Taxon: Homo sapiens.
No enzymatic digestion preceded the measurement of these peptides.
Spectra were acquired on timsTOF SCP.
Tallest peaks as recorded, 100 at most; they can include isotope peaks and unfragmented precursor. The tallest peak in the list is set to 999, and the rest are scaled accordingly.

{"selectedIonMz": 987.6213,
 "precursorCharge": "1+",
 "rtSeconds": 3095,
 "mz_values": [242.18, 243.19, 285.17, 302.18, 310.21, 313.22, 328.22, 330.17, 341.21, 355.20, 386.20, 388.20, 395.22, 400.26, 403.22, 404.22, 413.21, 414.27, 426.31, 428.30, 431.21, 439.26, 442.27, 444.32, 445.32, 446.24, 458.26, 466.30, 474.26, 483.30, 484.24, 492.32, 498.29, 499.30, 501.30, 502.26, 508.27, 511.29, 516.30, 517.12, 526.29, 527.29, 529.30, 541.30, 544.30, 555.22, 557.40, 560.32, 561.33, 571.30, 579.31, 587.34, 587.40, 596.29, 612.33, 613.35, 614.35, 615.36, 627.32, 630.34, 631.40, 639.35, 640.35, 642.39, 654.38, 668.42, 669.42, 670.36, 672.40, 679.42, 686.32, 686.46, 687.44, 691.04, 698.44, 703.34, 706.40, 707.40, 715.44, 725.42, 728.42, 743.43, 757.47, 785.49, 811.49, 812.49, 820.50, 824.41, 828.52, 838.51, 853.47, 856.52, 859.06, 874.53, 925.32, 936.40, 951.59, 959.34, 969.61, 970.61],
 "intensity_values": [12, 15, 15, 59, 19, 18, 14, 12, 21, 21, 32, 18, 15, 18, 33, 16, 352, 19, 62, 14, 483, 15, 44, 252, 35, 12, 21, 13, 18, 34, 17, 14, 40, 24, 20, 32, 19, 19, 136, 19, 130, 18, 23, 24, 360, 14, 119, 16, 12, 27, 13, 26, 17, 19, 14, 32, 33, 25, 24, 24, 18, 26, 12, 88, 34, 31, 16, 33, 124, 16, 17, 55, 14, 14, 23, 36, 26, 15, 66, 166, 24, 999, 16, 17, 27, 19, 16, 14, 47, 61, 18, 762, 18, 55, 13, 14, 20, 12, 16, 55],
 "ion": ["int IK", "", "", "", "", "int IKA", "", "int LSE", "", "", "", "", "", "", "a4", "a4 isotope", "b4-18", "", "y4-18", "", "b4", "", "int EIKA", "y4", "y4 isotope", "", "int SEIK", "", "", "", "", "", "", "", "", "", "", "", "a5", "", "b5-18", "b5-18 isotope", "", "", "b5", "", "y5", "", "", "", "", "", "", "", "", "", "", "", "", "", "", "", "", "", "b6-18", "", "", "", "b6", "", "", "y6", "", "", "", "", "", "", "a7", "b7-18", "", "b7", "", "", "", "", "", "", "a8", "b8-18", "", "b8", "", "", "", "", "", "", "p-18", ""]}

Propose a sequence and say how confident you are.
{"TLSEIKALL": "high, 99%"}